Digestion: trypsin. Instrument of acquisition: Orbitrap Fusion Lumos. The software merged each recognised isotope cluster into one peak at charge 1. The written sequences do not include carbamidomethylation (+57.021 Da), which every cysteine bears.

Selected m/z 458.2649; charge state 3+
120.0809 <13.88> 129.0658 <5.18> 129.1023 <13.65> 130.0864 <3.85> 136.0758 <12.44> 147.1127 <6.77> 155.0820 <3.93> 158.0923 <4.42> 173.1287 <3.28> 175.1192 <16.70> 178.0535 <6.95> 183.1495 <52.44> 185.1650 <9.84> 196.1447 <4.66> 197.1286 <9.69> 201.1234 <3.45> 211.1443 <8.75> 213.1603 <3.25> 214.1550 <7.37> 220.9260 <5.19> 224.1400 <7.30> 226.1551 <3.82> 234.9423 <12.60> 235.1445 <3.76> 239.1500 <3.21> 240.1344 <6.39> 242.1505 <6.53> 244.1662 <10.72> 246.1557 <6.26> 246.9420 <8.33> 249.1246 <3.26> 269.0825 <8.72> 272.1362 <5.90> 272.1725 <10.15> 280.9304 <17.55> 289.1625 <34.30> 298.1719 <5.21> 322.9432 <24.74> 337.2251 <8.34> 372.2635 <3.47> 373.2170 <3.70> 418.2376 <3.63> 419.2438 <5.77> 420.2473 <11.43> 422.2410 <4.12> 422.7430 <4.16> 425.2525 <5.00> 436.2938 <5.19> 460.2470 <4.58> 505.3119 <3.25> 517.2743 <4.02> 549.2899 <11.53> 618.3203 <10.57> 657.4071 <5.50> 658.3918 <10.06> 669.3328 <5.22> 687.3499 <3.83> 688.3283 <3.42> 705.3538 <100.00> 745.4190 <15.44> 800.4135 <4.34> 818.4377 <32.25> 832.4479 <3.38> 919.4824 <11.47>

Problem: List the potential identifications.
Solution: QLLVSSSGTQKPK
Confidence in the match: confident, 99%

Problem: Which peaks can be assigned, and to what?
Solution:
147.1127 → y1
244.1662 → y2
372.2635 → y3
658.3918 → y6
745.4190 → y7
373.2170 → y7^2
832.4479 → y8
919.4824 → y9
460.2470 → y9^2
242.1505 → b2
129.1023 → y1-18
130.0864 → y1-17
226.1551 → y2-18
224.1400 → b2-18
337.2251 → b3-18
436.2938 → b4-18
214.1550 → a2

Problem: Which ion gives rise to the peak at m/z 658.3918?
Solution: m/z 658.3918 = y6; the last 6 residues (GTQKPK), charge 1+.